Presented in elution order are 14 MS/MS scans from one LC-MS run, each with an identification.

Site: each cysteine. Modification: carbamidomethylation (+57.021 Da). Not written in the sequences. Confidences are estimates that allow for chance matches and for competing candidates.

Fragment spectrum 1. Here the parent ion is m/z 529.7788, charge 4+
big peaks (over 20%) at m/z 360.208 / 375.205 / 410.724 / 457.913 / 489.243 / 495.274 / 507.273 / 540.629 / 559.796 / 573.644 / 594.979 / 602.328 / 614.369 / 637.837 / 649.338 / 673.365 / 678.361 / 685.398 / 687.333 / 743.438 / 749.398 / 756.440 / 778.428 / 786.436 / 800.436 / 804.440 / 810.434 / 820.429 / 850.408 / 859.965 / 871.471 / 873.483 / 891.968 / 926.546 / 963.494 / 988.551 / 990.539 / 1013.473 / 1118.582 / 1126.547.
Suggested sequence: GLYYGTRESVGLAAEM(+15.99)VKR
Probability: 90%
Other possibilities: none close
Mods: oxidation on M16; Calculated monoisotopic mass: 2115.0783 Da
Fragment ions:
* 375.205 = y6^2+
* 410.724 = y7^2+
* 540.629 = y15^3+
* 594.979 = y16^3+
* 614.369 = y5-CH4SO
* 649.338 = y17^3+
* 678.361 = y5
* 685.398 = y6-CH4SO
* 749.398 = y6
* 756.440 = y7-CH4SO
* 810.434 = y15^2+
* 820.429 = y7
* 859.965 = y16-CH4SO^2+
* 891.968 = y16^2+
* 926.546 = y9-CH4SO
* 990.539 = y9
* 1126.547 = b10
Further peaks fit a co-eluting peptide: AVAHQPISIAIEAGGR/3 at m/z 530.63, with y5 489.243, b5 507.273, y6 602.328, y7 673.365, b8 804.440, y9 873.483

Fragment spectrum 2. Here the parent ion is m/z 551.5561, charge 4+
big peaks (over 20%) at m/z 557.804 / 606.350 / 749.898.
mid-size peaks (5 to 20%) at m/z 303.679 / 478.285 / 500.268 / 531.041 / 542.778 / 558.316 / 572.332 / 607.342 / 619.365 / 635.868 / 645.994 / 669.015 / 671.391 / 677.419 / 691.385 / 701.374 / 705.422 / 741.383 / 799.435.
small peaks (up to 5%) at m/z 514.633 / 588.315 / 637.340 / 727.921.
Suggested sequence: LRHAQVPEEARELEKELR
Probability: 90%
Other possibilities: none close
Mods: none; Calculated monoisotopic mass: 2202.1869 Da
Fragment ions:
* 303.679 = b5^2+
* 478.285 = b4
* 500.268 = y12^3+
* 572.332 = y9^2+
* 606.350 = b5
* 677.419 = a6
* 701.374 = y11^2+
* 705.422 = b6
* 741.383 = y12-NH3^2+
* 749.898 = y12^2+
* 799.435 = y13^2+

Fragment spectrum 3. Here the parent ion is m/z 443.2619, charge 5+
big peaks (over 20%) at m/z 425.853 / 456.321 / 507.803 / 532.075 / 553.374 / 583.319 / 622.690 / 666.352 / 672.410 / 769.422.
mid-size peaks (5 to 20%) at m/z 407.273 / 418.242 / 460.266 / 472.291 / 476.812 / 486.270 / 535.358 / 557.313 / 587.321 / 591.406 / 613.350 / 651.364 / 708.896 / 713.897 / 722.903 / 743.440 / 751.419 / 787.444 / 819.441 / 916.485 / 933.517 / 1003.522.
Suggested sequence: SPSRIEVSFKEGTLKPPVIK
Probability: 90%
Other possibilities: none close
Mods: none; Calculated monoisotopic mass: 2211.2627 Da
Fragment ions:
* 425.853 = y19^5+
* 456.321 = y4
* 476.812 = y9^2+
* 486.270 = internal SRIE
* 553.374 = y5
* 557.313 = b10-H2O^2+
* 583.319 = internal PSRIE
* 751.419 = b7-H2O
* 769.422 = b7
* 1003.522 = b9

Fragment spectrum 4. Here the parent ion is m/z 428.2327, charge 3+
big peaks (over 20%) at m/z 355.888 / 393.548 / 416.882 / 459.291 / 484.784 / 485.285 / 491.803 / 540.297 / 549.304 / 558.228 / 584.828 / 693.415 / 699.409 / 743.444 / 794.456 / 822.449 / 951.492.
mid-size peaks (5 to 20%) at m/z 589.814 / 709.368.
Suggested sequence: NAEYRLFLEK
Probability: 90%
Other possibilities: none close
Mods: none; Calculated monoisotopic mass: 1281.6717 Da
Fragment ions:
* 484.784 = y7^2+
* 485.285 = y7^2+ iso1
* 540.297 = y8-H2O^2+
* 549.304 = y8^2+
* 584.828 = y9^2+

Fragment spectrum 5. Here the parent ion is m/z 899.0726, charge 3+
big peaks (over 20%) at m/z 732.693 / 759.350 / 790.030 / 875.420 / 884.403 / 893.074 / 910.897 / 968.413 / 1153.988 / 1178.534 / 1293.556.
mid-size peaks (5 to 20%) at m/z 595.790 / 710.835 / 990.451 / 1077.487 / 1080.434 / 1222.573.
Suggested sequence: (-17.03)-QTDGDRWRGLAYDTSDDQQDITR
Probability: 90%
Other possibilities: none close
Mods: cyclisation to pyroglutamate on the N-terminus; Calculated monoisotopic mass: 2694.1906 Da
Fragment ions:
* 759.350 = b13^2+
* 875.420 = y7
* 893.074 = prec-H2O^3+
* 910.897 = b16^2+
* 968.413 = b17^2+
* 990.451 = y8
* 1077.487 = y9
* 1153.988 = b20^2+
* 1178.534 = y10
* 1222.573 = b11-NH3
* 1293.556 = y11

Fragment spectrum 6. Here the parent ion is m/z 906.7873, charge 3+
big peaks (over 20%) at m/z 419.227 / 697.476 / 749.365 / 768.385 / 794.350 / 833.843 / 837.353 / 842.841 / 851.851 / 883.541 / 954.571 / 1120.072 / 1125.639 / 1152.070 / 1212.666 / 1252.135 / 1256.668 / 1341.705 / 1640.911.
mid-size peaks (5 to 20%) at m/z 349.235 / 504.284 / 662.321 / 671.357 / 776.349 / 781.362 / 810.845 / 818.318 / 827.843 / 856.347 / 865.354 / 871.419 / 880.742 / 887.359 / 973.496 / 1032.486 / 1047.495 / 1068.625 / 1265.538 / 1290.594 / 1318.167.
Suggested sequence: MGINPIM(+15.99)M(+15.99)SAGELESGNAGEPAKLIR
Probability: 90%
Other possibilities: none close
Mods: oxidation on M7 and oxidation on M8; Calculated monoisotopic mass: 2717.3187 Da
Fragment ions:
* 349.235 = y6^2+
* 671.357 = y13^2+
* 697.476 = y6
* 883.541 = y8
* 954.571 = y9
* 973.496 = y19^2+
* 1068.625 = y10
* 1120.072 = y22-CH4SO^2+
* 1125.639 = y11
* 1152.070 = y22^2+
* 1212.666 = y12
* 1341.705 = y13

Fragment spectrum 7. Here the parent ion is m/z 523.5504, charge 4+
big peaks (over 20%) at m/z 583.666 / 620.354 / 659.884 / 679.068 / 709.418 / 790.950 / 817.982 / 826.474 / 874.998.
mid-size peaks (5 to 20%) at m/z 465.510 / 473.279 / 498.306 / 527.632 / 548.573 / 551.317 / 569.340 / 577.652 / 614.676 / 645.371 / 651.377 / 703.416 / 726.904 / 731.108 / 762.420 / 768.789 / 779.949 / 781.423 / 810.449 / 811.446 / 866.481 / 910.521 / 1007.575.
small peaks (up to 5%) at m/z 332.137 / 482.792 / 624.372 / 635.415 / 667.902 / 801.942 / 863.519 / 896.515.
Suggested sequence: LTQPAYVALRDAFRLGATK
Probability: 90%
Other possibilities: none close
Mods: none; Calculated monoisotopic mass: 2090.1637 Da
Fragment ions:
* 473.279 = y13^3+
* 527.632 = y14^3+
* 551.317 = y15^3+
* 583.666 = y16^3+
* 624.372 = y11^2+
* 651.377 = y12-NH3^2+
* 659.884 = y12^2+
* 709.418 = y13^2+
* 790.950 = y14^2+
* 801.942 = b14^2+
* 826.474 = y15^2+
* 863.519 = y8
* 866.481 = y16-NH3^2+
* 874.998 = y16^2+

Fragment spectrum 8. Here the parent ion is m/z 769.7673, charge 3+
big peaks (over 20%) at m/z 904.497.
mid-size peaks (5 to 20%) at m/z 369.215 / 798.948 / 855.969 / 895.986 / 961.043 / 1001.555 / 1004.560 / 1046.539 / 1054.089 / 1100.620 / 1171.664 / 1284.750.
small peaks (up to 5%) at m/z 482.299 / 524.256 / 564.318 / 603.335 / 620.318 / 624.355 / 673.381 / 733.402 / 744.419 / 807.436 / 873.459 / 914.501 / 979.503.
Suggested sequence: TVVSIPNGPSALAVKEAAWGLAR
Probability: 99%
Other possibilities: none close
Mods: none; Calculated monoisotopic mass: 2306.2747 Da
Fragment ions:
* 369.215 = b4-H2O
* 482.299 = b5-H2O
* 673.381 = y6
* 744.419 = y7
* 798.948 = y16^2+
* 855.969 = y17^2+
* 873.459 = y8
* 895.986 = y18-NH3^2+
* 904.497 = y18^2+
* 961.043 = y19^2+
* 1001.555 = y9
* 1004.560 = y20^2+
* 1054.089 = y21^2+
* 1100.620 = y10
* 1171.664 = y11
* 1284.750 = y12

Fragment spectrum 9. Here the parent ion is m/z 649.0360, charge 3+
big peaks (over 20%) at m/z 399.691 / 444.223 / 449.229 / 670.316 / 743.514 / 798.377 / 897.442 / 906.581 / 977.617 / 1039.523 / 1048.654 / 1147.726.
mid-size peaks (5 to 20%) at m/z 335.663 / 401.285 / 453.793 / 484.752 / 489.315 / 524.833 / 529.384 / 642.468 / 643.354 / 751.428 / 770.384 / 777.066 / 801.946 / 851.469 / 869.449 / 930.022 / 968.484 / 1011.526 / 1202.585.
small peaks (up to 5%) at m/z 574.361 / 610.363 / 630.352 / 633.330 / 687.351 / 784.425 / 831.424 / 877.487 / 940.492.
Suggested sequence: DRATPEQVAAYTLKLLR
Probability: 99%
Other possibilities: none close
Mods: none; Calculated monoisotopic mass: 1944.0793 Da
Fragment ions:
* 335.663 = b6^2+
* 399.691 = b7^2+
* 401.285 = y3
* 444.223 = b4
* 449.229 = b8^2+
* 453.793 = y7^2+
* 484.752 = b9^2+
* 489.315 = y8^2+
* 524.833 = y9^2+
* 529.384 = y4
* 574.361 = y10^2+
* 642.468 = y5
* 643.354 = prec-NH3^3+
* 670.316 = b6
* 743.514 = y6
* 770.384 = a7
* 798.377 = b7
* 869.449 = a8
* 877.487 = b16-NH3^2+
* 897.442 = b8
* 906.581 = y7
* 940.492 = a9
* 968.484 = b9
* 977.617 = y8
* 1011.526 = a10
* 1039.523 = b10
* 1048.654 = y9
* 1147.726 = y10
* 1202.585 = b11

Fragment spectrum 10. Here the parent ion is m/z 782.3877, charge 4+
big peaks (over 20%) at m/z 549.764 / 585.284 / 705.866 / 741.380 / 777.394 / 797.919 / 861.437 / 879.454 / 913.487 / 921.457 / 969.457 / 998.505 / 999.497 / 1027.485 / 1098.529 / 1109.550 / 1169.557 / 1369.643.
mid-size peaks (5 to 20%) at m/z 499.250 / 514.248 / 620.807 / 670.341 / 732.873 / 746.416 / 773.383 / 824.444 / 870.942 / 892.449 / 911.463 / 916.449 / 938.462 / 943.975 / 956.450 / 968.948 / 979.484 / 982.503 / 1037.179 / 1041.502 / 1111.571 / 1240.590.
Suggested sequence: AAIEAFHDTAAAAEYIAANNLHDTAAVASAR
Probability: 90%
Other possibilities: none close
Mods: none; Calculated monoisotopic mass: 3125.5166 Da
Fragment ions:
* 514.248 = b10^2+
* 549.764 = b11^2+
* 585.284 = b12^2+
* 620.807 = b13^2+
* 670.341 = y13^2+
* 705.866 = y14^2+
* 732.873 = y15-NH3^2+
* 741.380 = y15^2+
* 746.416 = y8
* 797.919 = y16^2+
* 861.437 = y9
* 870.942 = y17-NH3^2+
* 879.454 = y17^2+
* 943.975 = y18^2+
* 956.450 = b9
* 979.484 = y19^2+
* 998.505 = y10
* 999.497 = a10
* 1027.485 = b10
* 1098.529 = b11
* 1111.571 = y11
* 1169.557 = b12
* 1240.590 = b13
* 1369.643 = b14

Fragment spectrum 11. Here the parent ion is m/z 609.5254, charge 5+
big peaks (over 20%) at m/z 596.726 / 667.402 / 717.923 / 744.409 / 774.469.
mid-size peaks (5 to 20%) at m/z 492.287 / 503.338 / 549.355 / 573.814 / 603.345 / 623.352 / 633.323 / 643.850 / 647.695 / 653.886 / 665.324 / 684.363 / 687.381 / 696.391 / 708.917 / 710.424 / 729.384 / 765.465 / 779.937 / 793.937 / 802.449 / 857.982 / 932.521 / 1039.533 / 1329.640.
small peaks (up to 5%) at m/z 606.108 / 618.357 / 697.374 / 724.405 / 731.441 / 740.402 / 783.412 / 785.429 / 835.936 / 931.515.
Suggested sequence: SRRDILLEYVQNVKPEFMEM(+15.99)FVKR
Probability: 85%
Other possibilities: SRRDILLEYVQNVKPEFM(+15.99)EMFVKR (confidence 5%)
The fragments leave the site open.
Mods: oxidation on M20; Calculated monoisotopic mass: 3042.5783 Da
Fragment ions for the first candidate:
* 492.287 = b8^2+
* 549.355 = y4
* 573.814 = b9^2+
* 596.726 = prec-CH4SO^5+
* 606.108 = prec-NH3^5+
* 623.352 = b10^2+
* 633.323 = y15^3+
* 647.695 = b16^3+
* 665.324 = y10^2+
* 687.381 = b11^2+
* 696.391 = y5
* 697.374 = y11-CH4SO^2+
* 724.405 = b6-NH3
* 729.384 = y11^2+
* 740.402 = b18^3+
* 744.409 = b12^2+
* 783.412 = b19^3+
* 785.429 = b13-NH3^2+
* 793.937 = b13^2+
* 835.936 = y13^2+
* 857.982 = b14^2+
* 1329.640 = y10

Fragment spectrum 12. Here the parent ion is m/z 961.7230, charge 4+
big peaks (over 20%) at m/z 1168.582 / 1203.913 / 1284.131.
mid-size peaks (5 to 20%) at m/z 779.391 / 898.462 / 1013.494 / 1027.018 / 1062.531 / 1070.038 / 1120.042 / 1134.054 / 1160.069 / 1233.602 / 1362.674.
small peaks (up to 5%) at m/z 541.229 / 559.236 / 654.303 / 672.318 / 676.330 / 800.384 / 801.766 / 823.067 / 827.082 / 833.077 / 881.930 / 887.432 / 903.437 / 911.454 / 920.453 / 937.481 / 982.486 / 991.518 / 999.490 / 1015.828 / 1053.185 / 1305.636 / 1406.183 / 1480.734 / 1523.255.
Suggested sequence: SAAEEALQSFSGVTMPNAEQPFRLNWASFSTGEKR
Probability: 90%
Other possibilities: none close
Mods: none; Calculated monoisotopic mass: 3842.8322 Da
Fragment ions:
* 541.229 = b6-H2O
* 559.236 = b6
* 654.303 = b7-H2O
* 672.318 = b7
* 800.384 = b8
* 898.462 = y15^2+
* 911.454 = y8
* 982.486 = y9
* 1027.018 = y17^2+
* 1062.531 = y18^2+
* 1168.582 = y10
* 1233.602 = y21^2+
* 1284.131 = y22^2+

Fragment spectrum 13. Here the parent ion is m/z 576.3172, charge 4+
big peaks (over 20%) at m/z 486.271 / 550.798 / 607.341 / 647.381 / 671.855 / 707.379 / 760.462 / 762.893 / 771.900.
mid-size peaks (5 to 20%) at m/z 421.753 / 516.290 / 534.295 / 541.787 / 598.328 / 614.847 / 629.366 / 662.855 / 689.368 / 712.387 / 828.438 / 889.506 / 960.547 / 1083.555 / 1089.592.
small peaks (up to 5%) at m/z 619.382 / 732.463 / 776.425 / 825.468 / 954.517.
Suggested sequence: KYIELLEAEIEELNRQVGR
Probability: 99%
Other possibilities: none close
Mods: none; Calculated monoisotopic mass: 2301.2329 Da
Fragment ions:
* 421.753 = y7^2+
* 486.271 = y8^2+
* 516.290 = b4-H2O
* 534.295 = b4
* 541.787 = y9-H2O^2+
* 550.798 = y9^2+
* 598.328 = y10-H2O^2+
* 607.341 = y10^2+
* 619.382 = a5
* 629.366 = b5-H2O
* 647.381 = b5
* 662.855 = y11-H2O^2+
* 671.855 = y11^2+
* 707.379 = y12^2+
* 712.387 = y6-NH3
* 760.462 = b6
* 762.893 = y13-H2O^2+
* 771.900 = y13^2+
* 825.468 = y7-NH3
* 828.438 = y14^2+
* 889.506 = b7
* 954.517 = y8-NH3
* 960.547 = b8
* 1083.555 = y9-NH3
* 1089.592 = b9

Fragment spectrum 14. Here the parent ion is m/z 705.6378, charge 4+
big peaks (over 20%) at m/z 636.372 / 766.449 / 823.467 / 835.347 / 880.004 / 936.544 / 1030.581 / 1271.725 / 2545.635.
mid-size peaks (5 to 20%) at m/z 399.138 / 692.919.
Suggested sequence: VNFTEEDLLINFLAAVKSVETNKPK
Probability: 90%
Other possibilities: none close
Mods: none; Calculated monoisotopic mass: 2818.5117 Da
Fragment ions:
* 636.372 = y12^2+
* 692.919 = y13^2+
* 766.449 = y14^2+
* 823.467 = y15^2+
* 835.347 = b7
* 880.004 = y16^2+
* 936.544 = y17^2+
* 1030.581 = y9
* 1271.725 = y12

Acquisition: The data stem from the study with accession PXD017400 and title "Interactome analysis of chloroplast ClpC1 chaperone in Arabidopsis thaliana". Organism(s): Arabidopsis thaliana. Experimental condition: material: rosette leaf, StrepTactin affinity eluate. The protein sample was treated with trypsin for digestion. These spectra were measured on Q Exactive.